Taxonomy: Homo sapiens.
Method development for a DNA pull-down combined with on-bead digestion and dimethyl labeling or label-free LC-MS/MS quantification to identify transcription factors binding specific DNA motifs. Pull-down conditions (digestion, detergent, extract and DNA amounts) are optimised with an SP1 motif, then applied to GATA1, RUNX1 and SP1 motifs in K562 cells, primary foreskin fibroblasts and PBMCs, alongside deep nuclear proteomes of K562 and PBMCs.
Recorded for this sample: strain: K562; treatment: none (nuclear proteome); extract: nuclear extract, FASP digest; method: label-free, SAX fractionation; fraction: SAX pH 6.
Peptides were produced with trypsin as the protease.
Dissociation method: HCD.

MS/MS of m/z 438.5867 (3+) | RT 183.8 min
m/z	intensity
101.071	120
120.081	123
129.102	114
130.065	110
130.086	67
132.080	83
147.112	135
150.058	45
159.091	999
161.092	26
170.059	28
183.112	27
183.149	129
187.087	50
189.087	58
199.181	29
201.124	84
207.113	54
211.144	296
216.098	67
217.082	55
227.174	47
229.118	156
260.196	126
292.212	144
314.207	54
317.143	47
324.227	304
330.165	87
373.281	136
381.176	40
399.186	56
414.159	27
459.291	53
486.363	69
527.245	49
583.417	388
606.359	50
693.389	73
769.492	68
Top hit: LDTSQWPLLLK
Chance of being right: 0.99
Chemical formula: C62H100N14O17 | Calculated mass: 1312.7391 Da | Mass error: -0.6 ppm | Backbone bonds with an ion: 8 of 10 | Measured neutral mass: 1312.738 Da
Assignments: y1 (147.11), y2 (260.20), y3 (373.28), y4 (486.36), y5 (583.42), y5++ (292.21), y6 (769.49), b2 (229.12), b3 (330.17), y1-H2O (129.10), y1-NH3 (130.09), b4-H2O (399.19), b5-H2O (527.25), a2 (201.12), TS-CO internal (161.09), PL-CO internal (183.15), TS internal (189.09), LL-CO internal (199.18), PL internal (211.14), SQ internal (216.10), DT internal (217.08), LL internal (227.17), TSQ internal (317.14), PLL internal (324.23), imm. Q (101.07), imm. W (159.09)